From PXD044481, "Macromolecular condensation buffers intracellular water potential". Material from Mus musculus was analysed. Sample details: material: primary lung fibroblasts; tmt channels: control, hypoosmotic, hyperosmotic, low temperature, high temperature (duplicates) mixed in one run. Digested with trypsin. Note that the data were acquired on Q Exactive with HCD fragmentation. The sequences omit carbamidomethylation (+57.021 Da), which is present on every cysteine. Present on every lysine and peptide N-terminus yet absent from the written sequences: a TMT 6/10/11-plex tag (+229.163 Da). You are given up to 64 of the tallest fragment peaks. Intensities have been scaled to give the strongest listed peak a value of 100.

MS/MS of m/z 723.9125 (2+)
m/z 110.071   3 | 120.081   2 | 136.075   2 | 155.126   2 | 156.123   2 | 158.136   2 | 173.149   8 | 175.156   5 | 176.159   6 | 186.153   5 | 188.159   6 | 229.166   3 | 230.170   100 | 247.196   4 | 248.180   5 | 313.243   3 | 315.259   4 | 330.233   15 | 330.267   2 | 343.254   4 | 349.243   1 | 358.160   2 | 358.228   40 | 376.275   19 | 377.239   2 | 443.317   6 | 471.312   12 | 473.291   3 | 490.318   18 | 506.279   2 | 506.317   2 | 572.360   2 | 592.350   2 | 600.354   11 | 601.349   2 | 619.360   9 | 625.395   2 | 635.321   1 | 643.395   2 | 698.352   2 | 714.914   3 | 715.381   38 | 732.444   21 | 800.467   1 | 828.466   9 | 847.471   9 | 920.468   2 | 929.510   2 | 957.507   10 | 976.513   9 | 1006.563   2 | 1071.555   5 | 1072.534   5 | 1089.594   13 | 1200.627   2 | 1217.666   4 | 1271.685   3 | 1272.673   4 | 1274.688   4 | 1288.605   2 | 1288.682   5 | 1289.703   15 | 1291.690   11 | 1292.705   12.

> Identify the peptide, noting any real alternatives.
QIEDLENK
Certainty: high, 99%

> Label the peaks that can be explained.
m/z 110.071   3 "n/a" | 120.081   2 "n/a" | 136.075   2 "n/a" | 155.126   2 "n/a" | 156.123   2 "n/a" | 158.136   2 "n/a" | 173.149   8 "n/a" | 175.156   5 "n/a" | 176.159   6 "n/a" | 186.153   5 "n/a" | 188.159   6 "n/a" | 229.166   3 "n/a" | 230.170   100 "cleaved tag" | 247.196   4 "n/a" | 248.180   5 "n/a" | 313.243   3 "n/a" | 315.259   4 "n/a" | 330.233   15 "a1" | 330.267   2 "n/a" | 343.254   4 "n/a" | 349.243   1 "n/a" | 358.160   2 "int IED" | 358.228   40 "b1" | 376.275   19 "y1" | 377.239   2 "n/a" | 443.317   6 "a2" | 471.312   12 "b2" | 473.291   3 "y2-NH3" | 490.318   18 "y2" | 506.279   2 "n/a" | 506.317   2 "n/a" | 572.360   2 "a3" | 592.350   2 "n/a" | 600.354   11 "b3" | 601.349   2 "y3-H2O" | 619.360   9 "y3" | 625.395   2 "n/a" | 635.321   1 "n/a" | 643.395   2 "n/a" | 698.352   2 "b4-NH3" | 714.914   3 "precursor-H2O 2+" | 715.381   38 "b4" | 732.444   21 "y4" | 800.467   1 "a5" | 828.466   9 "b5" | 847.471   9 "y5" | 920.468   2 "n/a" | 929.510   2 "a6" | 957.507   10 "b6" | 976.513   9 "y6" | 1006.563   2 "n/a" | 1071.555   5 "b7" | 1072.534   5 "n/a" | 1089.594   13 "y7" | 1200.627   2 "n/a" | 1217.666   4 "n/a" | 1271.685   3 "n/a" | 1272.673   4 "n/a" | 1274.688   4 "n/a" | 1288.605   2 "n/a" | 1288.682   5 "n/a" | 1289.703   15 "n/a" | 1291.690   11 "n/a" | 1292.705   12 "n/a".

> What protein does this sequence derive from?
Thyroid hormone receptor interactor 11 (Trip11, B2RY51), residues 307 to 314.

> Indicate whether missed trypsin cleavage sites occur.
It has none.

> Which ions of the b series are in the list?
b1, b2, b3, b4, b5, b6 and b7.

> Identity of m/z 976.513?
The m/z 976.513 peak is y6, meaning the last 6 residues (EDLENK), charge 1+.